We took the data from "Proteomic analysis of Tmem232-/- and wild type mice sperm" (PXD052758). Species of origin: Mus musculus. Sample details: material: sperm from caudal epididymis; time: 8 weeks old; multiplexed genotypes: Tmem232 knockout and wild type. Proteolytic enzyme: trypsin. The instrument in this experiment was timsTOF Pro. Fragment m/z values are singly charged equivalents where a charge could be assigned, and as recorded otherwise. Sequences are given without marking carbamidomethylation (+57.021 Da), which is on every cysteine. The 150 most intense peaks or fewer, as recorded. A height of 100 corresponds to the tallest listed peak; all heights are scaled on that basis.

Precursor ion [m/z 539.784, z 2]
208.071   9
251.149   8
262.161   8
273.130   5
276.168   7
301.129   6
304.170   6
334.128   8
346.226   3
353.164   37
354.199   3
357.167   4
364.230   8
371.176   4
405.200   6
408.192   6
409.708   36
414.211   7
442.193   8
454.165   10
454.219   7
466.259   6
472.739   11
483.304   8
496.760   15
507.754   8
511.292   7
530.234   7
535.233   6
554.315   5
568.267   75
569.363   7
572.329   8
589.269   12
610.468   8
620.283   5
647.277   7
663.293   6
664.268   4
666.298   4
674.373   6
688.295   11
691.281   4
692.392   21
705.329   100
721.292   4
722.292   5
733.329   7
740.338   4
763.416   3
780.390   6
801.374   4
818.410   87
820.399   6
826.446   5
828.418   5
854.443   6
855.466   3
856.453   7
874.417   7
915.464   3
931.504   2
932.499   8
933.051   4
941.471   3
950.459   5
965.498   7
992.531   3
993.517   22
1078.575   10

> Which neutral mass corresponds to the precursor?
Taking the proton mass 1.00728 off the m/z and then multiplying by 2 gives 1077.553 Da.

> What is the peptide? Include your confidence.
FILHYETR [0.99]

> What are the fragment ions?
251.15,int LH
276.17,y(2)
301.13,int HY
353.16,y(5)²⁺
405.20,y(3)
409.71,y(6)²⁺
414.21,int LHY
466.26,y(7)²⁺
483.30,a(4)
511.29,b(4)
568.27,y(4)
674.37,b(5)
688.30,y(5)-NH3
705.33,y(5)
801.37,y(6)-NH3
818.41,y(6)
931.50,y(7)

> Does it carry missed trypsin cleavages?
Zero missed sites.

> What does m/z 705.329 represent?
That's y(5) at m/z 705.329, in other words the last 5 residues (HYETR), charge 1+.

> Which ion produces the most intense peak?
m/z 705.329 is identified as y(5), representing the last 5 residues (HYETR), charge 1+.